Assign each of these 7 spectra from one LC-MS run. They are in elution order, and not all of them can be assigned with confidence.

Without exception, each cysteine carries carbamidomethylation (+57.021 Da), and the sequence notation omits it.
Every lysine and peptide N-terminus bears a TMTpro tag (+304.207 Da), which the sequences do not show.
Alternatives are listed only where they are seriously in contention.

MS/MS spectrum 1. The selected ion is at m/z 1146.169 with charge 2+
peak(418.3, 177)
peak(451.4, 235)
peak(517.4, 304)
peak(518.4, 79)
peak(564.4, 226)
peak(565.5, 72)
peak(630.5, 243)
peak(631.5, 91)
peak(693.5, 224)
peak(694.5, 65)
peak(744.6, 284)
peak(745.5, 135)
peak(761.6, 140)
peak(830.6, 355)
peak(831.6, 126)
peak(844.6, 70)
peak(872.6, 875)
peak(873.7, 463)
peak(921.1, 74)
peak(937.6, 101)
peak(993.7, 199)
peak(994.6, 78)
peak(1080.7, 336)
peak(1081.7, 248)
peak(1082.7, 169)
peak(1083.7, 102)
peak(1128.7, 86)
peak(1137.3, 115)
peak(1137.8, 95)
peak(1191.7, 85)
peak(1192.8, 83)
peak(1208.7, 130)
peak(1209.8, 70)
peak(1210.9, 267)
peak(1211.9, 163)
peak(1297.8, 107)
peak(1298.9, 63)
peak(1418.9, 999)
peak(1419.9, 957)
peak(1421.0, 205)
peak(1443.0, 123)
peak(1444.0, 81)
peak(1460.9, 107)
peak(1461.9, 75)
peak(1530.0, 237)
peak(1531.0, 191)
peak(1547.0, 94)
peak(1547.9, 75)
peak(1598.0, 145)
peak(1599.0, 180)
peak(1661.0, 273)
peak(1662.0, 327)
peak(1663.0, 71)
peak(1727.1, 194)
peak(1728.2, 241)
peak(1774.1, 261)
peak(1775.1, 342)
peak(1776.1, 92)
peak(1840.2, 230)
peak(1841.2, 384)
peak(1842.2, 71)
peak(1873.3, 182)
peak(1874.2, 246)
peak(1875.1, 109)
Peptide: LVLNQPLQSYHELK picked at isotope +1
Estimated probability: 25%
Next best: LVLN(deam)QPLQSYHELK, 25%; LVLNQPLQ(deam)SYHELK, 20%; LVLNQ(deam)PLQSYHELK, 15%
Peak assignments (first sequence): 418.3 is b_1, 451.4 is y_1, 517.4 is b_2, 518.4 is b_2+i, 564.4 is y_2, 565.5 is y_2+i, 630.5 is b_3, 631.5 is b_3+i, 693.5 is y_3, 694.5 is y_3+i, 744.6 is b_4, 745.5 is b_4+i, 830.6 is y_4, 831.6 is y_4+i, 844.6 is a_5, 872.6 is b_5, 873.7 is b_5+i, 993.7 is y_5, 994.6 is y_5+i, 1080.7 is y_6, 1081.7 is y_6+i, 1191.7 is y_7-NH3, 1208.7 is y_7, 1209.8 is y_7+i, 1210.9 is b_8, 1211.9 is b_8+i, 1297.8 is b_9, 1298.9 is b_9+i, 1418.9 is y_9, 1419.9 is y_9+i, 1443.0 is b_10-H2O, 1444.0 is b_10-H2O+i, 1460.9 is b_10, 1461.9 is b_10+i, 1530.0 is y_10-NH3, 1531.0 is y_10-NH3+i, 1547.0 is y_10, 1547.9 is y_10+i, 1598.0 is b_11, 1599.0 is b_11+i, 1661.0 is y_11, 1662.0 is y_11+i, 1727.1 is b_12, 1728.2 is b_12+i, 1774.1 is y_12, 1775.1 is y_12+i, 1840.2 is b_13, 1873.3 is y_13, 1874.2 is y_13+i

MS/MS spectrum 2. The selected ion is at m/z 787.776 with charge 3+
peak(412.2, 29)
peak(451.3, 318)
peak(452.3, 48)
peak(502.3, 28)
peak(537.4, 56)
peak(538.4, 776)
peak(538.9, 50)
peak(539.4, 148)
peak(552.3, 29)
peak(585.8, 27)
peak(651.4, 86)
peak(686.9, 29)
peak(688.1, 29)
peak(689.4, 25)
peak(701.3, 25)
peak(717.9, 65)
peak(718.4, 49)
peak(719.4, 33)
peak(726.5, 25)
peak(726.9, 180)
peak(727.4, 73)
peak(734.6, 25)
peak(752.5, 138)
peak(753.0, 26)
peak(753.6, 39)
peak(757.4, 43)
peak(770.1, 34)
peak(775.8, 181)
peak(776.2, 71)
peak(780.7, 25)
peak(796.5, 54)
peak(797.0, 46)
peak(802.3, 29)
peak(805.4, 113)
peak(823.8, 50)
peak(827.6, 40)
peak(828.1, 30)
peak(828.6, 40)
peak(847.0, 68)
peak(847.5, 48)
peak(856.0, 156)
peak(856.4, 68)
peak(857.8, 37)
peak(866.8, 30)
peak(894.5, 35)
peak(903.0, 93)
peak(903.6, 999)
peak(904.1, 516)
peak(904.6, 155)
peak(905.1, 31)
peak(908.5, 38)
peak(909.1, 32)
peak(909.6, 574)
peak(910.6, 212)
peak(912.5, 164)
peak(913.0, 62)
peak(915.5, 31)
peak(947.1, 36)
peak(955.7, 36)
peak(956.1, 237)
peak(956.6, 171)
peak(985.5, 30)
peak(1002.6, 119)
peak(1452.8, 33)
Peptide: QIYTVPWQGTMTLSK
Estimated probability: 99%
Peak assignments: 451.3 is y_1, 452.3 is y_1+i, 538.4 is y_2, 651.4 is y_3, 689.4 is b_9^2, 726.9 is y_10^2, 734.6 is y_4-H2O, 752.5 is y_4, 805.4 is b_11^2, 847.0 is b_12-H2O^2, 856.0 is b_12^2, 903.6 is b_13-H2O^2, 908.5 is y_13^2, 909.6 is b_5, 910.6 is b_5+i, 912.5 is b_13^2, 956.1 is b_14^2 or y_14-H2O^2, 1452.8 is y_10

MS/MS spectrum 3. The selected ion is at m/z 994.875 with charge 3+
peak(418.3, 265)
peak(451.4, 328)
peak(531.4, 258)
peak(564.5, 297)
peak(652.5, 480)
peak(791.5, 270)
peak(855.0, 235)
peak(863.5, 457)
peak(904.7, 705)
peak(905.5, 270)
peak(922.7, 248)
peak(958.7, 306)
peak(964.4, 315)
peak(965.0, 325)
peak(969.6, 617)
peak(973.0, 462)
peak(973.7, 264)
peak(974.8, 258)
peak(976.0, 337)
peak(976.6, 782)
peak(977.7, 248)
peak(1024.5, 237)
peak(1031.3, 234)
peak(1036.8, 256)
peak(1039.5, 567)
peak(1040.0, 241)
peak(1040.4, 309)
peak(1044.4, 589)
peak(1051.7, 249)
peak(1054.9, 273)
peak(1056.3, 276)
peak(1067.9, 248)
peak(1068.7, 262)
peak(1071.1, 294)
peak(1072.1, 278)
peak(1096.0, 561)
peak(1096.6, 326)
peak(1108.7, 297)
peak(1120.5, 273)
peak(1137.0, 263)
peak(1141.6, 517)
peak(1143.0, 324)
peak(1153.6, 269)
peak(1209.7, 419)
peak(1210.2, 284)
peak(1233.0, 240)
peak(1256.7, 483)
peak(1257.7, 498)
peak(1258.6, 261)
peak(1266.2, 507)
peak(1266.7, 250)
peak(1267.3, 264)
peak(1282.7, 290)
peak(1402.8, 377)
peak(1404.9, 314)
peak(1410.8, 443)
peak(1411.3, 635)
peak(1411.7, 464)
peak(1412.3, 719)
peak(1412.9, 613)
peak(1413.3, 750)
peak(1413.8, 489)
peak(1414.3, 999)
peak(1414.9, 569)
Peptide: LICGFMDDCKNDINILK picked at isotope +1
Estimated probability: 99%
Peak assignments: 418.3 is b_1, 451.4 is y_1, 531.4 is b_2, 564.5 is y_2, 791.5 is y_4, 863.5 is y_9^2, 904.7 is y_5, 905.5 is y_5+i, 1039.5 is b_12^2, 1044.4 is y_12^2, 1096.0 is b_13^2, 1108.7 is y_13-H2O^2, 1141.6 is b_7, 1209.7 is b_15^2, 1256.7 is b_8, 1266.2 is b_16^2, 1282.7 is y_16^2

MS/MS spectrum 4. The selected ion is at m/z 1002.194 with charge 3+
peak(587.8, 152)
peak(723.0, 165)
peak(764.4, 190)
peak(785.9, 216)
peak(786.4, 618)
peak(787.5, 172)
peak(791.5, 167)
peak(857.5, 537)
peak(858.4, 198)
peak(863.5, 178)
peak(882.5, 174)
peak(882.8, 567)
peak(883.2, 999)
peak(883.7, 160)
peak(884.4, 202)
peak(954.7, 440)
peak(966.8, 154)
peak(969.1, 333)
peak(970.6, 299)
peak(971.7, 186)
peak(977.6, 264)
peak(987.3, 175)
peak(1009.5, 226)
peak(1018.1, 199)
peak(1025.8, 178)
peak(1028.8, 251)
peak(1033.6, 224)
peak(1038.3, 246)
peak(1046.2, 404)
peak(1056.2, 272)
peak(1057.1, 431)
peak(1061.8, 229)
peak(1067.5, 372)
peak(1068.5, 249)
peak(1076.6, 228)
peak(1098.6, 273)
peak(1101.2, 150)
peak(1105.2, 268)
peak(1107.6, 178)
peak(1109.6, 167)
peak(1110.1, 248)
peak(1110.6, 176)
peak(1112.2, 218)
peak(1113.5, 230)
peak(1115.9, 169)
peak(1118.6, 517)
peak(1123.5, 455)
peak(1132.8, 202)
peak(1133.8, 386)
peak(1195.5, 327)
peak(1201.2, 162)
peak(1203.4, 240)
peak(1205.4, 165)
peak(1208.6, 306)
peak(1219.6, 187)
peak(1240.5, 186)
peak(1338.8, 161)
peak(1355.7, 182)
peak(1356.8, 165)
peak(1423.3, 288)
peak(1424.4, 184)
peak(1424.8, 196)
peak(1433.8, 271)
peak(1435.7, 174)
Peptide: LGCEVLGVSVDSQFTHLAWINTPR picked at isotope +1
Estimated probability: 90%
Peak assignments: 764.4 is b_4, 785.9 is y_13^2, 786.4 is y_6, 787.5 is y_6+i, 857.5 is y_7, 858.4 is y_7+i, 863.5 is b_5, 970.6 is y_8, 971.7 is y_8+i, 1033.6 is b_7, 1107.6 is y_9, 1110.1 is b_18^2, 1132.8 is b_8, 1208.6 is y_10, 1219.6 is b_9, 1355.7 is y_11, 1356.8 is y_11+i, 1433.8 is b_11

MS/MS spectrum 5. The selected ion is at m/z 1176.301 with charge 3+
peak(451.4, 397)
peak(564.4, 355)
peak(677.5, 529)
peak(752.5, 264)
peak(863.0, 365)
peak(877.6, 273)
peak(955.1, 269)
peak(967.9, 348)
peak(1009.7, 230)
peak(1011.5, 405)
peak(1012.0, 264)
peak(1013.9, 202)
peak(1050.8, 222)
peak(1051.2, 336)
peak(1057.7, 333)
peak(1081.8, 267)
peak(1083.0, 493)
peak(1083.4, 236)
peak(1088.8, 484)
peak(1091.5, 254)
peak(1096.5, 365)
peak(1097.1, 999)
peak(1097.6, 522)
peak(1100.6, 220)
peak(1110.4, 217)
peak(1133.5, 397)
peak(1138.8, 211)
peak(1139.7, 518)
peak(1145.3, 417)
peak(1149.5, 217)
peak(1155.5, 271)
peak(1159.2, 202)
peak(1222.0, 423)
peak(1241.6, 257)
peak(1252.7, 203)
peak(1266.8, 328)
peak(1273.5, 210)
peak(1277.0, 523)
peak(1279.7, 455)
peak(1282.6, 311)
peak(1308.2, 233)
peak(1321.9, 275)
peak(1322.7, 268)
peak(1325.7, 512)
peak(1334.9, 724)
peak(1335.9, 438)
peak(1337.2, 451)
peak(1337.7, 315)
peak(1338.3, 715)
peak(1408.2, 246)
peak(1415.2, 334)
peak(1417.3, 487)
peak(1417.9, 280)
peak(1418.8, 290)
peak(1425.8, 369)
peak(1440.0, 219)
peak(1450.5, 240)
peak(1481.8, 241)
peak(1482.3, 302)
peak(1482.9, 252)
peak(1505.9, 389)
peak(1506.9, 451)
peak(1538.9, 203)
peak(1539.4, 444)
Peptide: EN(deam)FLHM(ox)SVQSDDALLGNPVNFTVILK
Estimated probability: 55%
Next best: ENFLHM(ox)SVQ(deam)SDDALLGNPVNFTVILK, 25%
Too few site-determining ions to place the modification firmly.
Peak assignments (first sequence): 451.4 is y_1, 564.4 is y_2, 677.5 is y_3, 863.0 is b_12^2, 877.6 is y_5, 955.1 is b_14^2, 1011.5 is b_15^2, 1097.1 is b_17^2, 1138.8 is y_7, 1279.7 is b_8, 1325.7 is b_21^2, 1334.9 is y_9, 1335.9 is y_9+i, 1425.8 is b_23^2, 1482.3 is b_24^2, 1505.9 is y_11, 1506.9 is y_11+i

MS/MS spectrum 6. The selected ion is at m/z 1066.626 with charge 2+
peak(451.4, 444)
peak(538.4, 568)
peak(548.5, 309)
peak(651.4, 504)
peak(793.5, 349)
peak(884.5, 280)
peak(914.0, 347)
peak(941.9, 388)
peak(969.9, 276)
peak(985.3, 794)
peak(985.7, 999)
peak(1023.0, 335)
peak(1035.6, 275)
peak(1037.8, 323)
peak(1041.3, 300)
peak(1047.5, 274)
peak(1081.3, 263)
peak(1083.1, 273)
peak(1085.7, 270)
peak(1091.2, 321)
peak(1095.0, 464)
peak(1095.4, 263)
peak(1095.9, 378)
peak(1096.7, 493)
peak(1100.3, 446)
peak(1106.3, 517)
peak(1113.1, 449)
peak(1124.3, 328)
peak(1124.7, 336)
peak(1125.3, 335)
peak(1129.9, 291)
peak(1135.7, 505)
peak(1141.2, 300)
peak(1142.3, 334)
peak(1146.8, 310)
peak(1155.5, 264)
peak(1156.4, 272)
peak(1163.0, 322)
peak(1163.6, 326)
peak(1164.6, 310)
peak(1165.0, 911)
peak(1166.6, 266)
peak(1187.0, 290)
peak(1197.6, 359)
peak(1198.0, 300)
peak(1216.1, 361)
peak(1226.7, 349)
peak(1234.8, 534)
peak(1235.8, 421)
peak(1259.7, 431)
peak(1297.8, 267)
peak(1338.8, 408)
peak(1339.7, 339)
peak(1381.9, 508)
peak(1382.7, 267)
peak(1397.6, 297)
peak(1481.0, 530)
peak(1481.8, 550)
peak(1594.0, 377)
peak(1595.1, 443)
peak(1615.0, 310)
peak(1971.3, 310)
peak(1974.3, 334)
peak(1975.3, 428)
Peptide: NVFQLEQAFVLSK picked at isotope +1
Estimated probability: 98%
Peak assignments: 451.4 is y_1, 538.4 is y_2, 651.4 is y_3, 793.5 is b_4, 1035.6 is b_6, 1096.7 is y_7, 1163.6 is b_7, 1234.8 is b_8, 1235.8 is b_8+i, 1338.8 is y_9, 1339.7 is y_9+i, 1381.9 is b_9, 1382.7 is b_9+i, 1481.0 is b_10, 1481.8 is b_10+i, 1594.0 is b_11, 1595.1 is b_11+i

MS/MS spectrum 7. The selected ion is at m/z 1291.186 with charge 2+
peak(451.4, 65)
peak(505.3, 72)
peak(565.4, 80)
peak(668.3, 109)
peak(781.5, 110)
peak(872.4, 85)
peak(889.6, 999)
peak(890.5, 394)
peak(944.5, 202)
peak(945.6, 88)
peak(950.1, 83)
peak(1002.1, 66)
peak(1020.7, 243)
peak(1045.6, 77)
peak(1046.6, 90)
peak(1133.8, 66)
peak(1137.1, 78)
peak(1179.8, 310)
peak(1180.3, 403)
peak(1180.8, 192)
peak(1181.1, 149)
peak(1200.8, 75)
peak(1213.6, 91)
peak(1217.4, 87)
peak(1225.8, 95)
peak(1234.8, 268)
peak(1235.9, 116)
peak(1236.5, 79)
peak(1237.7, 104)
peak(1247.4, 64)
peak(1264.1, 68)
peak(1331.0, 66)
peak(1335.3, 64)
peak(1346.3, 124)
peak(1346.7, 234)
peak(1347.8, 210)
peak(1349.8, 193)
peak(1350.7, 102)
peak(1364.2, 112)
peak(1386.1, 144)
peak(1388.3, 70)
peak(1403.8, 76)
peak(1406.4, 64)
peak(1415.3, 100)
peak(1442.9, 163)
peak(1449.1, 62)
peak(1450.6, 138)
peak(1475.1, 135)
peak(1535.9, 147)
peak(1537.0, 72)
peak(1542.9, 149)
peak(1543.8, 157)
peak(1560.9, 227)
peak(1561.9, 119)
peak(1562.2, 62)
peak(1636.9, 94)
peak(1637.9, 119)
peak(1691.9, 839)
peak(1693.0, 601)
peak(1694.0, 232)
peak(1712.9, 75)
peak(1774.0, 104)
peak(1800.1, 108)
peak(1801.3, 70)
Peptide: AEYLYTWDTLMPNINK picked at isotope +1
Estimated probability: 99%
Peak assignments: 451.4 is y_1, 505.3 is b_2, 565.4 is y_2, 668.3 is b_3, 781.5 is b_4, 889.6 is y_5, 890.5 is y_5+i, 944.5 is b_5, 945.6 is b_5+i, 1020.7 is y_6, 1045.6 is b_6, 1133.8 is y_7, 1213.6 is b_7-H2O, 1234.8 is y_8, 1235.9 is y_8+i, 1346.7 is b_8, 1347.8 is b_8+i, 1349.8 is y_9, 1350.7 is y_9+i, 1535.9 is y_10, 1537.0 is y_10+i, 1542.9 is b_10-H2O, 1560.9 is b_10, 1561.9 is b_10+i, 1636.9 is y_11, 1637.9 is y_11+i, 1691.9 is b_11, 1693.0 is b_11+i, 1800.1 is y_12, 1801.3 is y_12+i

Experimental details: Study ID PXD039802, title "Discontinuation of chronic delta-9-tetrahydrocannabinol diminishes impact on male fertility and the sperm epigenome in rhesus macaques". Taxonomy: Macaca mulatta. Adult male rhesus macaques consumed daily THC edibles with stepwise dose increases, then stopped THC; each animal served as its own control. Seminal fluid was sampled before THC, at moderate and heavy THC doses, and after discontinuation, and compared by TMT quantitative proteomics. Recorded for this sample: run type: fraction series; material: seminal fluid; mixed conditions: pre-THC, moderate THC, heavy THC and post-discontinuation samples plus pooled reference. Protein cleavage by trypsin. What were the spectra measured on? Orbitrap Fusion. Fragment tolerance: 0.5 m/z.